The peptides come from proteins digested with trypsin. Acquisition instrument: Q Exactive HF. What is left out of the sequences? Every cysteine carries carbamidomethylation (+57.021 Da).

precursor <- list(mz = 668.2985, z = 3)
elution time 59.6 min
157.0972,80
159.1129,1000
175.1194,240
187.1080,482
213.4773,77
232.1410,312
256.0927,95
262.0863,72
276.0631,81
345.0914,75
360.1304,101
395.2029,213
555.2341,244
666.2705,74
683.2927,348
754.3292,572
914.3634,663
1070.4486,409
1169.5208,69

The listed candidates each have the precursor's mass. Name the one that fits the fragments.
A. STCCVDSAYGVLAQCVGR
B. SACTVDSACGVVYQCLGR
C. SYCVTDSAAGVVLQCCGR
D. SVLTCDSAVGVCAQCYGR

Best fit: D

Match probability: 0.99
Interpreted peaks: 175.1194 y1, 232.1410 y2, 395.2029 y3, 555.2341 y4, 683.2927 y5, 754.3292 y6, 914.3634 y7, 1070.4486 y9, 1169.5208 y10, 187.1080 b2, 666.2705 y5-NH3, 159.1129 a2, 157.0972 internal VG, 262.0863 internal TC, 276.0631 internal CD